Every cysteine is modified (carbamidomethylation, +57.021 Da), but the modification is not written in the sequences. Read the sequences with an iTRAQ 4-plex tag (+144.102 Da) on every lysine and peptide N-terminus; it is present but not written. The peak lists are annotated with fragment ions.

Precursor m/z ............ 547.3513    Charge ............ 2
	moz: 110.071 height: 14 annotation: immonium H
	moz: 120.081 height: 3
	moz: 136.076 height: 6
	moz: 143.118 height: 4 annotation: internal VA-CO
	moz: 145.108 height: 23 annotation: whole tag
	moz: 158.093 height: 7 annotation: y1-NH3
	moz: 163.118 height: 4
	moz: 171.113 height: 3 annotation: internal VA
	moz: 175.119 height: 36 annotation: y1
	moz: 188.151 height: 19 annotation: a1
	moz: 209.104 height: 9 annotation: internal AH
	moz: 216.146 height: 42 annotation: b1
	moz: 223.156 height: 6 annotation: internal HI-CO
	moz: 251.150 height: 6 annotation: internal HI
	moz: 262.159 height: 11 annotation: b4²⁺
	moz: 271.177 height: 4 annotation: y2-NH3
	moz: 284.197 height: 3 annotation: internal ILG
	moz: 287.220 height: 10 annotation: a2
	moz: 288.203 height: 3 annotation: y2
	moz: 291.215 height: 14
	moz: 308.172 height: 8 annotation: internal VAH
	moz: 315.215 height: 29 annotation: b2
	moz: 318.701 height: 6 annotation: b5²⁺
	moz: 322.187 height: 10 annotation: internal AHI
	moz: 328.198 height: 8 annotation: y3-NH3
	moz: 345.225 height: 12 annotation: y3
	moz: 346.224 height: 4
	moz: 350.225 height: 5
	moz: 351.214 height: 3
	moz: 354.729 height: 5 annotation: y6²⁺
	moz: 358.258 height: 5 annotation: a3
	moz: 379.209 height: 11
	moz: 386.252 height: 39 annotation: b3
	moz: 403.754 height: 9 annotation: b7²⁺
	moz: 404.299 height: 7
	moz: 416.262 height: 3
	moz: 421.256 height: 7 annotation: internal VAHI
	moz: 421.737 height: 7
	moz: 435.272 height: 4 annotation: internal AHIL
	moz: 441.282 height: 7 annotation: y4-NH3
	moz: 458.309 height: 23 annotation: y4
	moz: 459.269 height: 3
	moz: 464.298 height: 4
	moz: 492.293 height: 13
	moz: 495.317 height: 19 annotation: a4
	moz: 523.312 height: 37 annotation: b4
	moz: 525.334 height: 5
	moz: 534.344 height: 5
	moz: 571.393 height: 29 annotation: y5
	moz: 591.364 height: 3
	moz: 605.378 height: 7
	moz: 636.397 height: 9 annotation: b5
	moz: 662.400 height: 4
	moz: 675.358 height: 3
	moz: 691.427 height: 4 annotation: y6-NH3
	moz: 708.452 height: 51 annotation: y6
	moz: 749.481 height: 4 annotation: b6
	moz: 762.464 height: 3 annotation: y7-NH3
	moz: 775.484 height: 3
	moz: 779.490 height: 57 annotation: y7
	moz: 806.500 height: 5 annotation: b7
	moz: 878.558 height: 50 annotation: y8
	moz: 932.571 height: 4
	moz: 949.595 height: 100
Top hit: AVAHILGIR
Probability correct: 99%
Other candidates: -
Calculated mass: 1092.6889 Da
Mass error: -0.8 ppm
Share of listed intensity explained: 74%
Cleavages seen: 8 of 8
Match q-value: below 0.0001
Protein match: Fatty acid synthase (Fasn, P19096)
Neutral mass: 1092.688 Da

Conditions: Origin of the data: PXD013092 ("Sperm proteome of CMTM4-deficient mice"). The sample was prepared from Mus musculus. Digested with trypsin. What were the spectra measured on? Q Exactive.